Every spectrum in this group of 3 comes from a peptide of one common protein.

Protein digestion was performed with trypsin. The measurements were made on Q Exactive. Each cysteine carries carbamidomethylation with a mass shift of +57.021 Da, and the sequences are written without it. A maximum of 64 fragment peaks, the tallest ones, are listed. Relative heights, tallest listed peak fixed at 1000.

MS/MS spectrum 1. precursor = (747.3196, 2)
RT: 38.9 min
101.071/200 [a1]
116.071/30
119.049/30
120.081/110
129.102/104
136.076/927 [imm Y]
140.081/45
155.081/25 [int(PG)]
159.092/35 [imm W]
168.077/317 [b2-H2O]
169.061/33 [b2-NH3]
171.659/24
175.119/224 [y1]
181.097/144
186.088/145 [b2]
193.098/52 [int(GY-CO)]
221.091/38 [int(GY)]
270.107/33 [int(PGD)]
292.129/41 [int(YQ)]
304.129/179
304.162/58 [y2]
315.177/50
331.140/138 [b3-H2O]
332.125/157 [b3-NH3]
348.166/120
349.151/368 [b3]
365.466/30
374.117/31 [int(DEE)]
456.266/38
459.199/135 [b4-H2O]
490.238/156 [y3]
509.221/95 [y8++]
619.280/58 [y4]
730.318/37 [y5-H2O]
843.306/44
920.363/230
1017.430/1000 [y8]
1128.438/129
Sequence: QGYQPGDEEWER
Estimated confidence: 0.99
Also possible: none

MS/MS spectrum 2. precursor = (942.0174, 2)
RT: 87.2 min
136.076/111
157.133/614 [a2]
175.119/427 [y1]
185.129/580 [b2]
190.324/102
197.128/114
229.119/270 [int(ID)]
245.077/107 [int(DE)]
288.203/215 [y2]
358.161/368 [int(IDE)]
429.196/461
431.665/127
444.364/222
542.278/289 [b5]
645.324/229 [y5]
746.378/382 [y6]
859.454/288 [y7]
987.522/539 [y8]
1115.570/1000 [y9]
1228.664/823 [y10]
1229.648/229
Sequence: AIIDELIQQITNNELR
Estimated confidence: 0.99
Also possible: none

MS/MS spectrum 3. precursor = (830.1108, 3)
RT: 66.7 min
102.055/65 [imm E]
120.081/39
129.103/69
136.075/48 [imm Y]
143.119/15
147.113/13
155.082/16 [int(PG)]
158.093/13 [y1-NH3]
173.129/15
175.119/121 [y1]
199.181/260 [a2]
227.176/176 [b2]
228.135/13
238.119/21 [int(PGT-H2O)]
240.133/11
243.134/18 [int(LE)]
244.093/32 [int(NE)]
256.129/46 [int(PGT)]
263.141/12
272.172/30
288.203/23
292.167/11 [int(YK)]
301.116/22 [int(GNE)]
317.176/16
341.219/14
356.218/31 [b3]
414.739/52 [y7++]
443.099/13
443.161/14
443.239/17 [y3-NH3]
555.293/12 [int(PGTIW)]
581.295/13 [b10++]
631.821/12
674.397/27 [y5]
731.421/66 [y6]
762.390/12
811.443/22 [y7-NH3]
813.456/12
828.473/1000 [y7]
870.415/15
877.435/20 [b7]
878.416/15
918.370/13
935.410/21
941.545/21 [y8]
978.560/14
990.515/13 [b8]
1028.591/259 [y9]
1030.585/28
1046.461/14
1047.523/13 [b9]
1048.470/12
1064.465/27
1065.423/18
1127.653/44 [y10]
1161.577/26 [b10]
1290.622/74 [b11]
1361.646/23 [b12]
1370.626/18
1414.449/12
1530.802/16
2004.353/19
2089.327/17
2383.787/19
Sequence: LLEYKDDLGNEAVSIPGTIWVR
Estimated confidence: 0.99
Also possible: none

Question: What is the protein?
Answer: Site-specific DNA-methyltransferase (FUT82_12495, A0AAE6IV25, Treponema phagedenis).

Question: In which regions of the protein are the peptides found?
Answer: AIIDELIQQITNNELR (2-17), LLEYKDDLGNEAVSIPGTIWVR (415-436), QGYQPGDEEWER (529-540).

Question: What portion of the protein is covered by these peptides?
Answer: 7% coverage, from 50 of 705 residues.